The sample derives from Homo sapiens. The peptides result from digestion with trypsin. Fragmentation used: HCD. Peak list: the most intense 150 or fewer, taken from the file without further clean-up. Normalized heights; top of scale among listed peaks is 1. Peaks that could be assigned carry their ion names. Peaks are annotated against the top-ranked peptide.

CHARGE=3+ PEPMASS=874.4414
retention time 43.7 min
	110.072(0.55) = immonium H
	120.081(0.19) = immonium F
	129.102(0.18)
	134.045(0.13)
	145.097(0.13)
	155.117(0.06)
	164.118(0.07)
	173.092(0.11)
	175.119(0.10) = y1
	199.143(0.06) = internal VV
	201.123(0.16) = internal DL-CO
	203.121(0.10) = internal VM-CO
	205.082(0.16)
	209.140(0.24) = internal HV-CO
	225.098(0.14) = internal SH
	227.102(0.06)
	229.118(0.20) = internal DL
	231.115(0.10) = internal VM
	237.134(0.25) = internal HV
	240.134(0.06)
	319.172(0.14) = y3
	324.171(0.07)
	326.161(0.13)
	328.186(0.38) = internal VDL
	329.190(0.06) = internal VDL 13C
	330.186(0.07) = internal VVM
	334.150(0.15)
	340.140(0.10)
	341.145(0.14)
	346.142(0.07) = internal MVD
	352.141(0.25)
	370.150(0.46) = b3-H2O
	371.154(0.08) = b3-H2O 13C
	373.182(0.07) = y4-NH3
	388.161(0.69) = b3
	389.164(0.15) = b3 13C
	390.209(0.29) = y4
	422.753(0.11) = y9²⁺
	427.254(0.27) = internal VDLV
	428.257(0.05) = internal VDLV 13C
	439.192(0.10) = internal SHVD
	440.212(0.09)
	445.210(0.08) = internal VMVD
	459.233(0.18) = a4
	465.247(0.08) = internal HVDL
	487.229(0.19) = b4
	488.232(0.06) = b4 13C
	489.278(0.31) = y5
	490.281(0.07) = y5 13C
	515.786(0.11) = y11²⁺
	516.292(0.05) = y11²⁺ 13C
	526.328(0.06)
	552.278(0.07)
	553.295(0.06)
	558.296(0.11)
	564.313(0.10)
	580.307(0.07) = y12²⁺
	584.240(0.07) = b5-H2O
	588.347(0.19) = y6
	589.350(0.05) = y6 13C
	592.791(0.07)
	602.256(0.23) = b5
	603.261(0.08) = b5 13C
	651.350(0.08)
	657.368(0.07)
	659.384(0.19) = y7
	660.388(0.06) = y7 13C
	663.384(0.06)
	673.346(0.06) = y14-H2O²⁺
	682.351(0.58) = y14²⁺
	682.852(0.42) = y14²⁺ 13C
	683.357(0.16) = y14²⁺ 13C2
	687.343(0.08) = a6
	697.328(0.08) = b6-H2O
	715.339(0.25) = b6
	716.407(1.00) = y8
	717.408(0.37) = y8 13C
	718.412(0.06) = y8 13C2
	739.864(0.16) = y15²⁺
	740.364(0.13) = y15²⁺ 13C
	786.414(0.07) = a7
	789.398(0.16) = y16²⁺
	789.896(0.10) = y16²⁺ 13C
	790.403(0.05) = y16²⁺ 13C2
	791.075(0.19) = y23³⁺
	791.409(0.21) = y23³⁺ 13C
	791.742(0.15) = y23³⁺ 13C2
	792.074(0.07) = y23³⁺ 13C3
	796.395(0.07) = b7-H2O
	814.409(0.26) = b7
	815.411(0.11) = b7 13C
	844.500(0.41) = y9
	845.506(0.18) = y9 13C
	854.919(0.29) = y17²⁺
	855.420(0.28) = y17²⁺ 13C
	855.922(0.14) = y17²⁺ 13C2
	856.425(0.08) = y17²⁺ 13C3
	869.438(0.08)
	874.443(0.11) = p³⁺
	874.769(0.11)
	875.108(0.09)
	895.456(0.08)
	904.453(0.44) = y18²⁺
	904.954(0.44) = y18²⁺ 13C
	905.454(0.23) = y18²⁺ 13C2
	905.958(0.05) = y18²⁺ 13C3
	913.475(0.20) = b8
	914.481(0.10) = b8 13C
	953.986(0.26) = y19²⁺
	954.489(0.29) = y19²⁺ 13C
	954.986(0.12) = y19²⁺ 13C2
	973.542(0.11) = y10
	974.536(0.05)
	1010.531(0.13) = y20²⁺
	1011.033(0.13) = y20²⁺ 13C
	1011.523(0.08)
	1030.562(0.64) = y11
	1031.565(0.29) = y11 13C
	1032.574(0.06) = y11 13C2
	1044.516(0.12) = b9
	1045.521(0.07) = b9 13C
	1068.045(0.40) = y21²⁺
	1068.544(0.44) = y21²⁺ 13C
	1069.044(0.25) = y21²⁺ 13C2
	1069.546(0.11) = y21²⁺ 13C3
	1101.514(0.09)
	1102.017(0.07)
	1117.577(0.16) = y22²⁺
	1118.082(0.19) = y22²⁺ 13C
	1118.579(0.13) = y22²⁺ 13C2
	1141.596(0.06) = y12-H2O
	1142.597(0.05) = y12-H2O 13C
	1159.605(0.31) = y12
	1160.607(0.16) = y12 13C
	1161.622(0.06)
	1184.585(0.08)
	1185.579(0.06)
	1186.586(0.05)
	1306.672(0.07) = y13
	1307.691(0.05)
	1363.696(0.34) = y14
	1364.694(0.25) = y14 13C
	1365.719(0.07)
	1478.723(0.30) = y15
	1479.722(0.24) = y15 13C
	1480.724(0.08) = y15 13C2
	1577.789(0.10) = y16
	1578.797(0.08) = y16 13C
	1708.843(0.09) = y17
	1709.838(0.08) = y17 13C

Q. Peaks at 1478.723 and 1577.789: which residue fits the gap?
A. Gap of 99.066 observed, consistent with residue mass 99.068 for valine (V).

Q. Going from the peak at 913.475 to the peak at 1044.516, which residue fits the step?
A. The match is methionine (M): gap 131.041, residue mass 131.040.

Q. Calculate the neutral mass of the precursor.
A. First m/z − 1.00728, then × 3: 2620.302 Da.

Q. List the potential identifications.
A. YSHVDLVVMVDGFEGEKGAVVAGSR, probability 0.99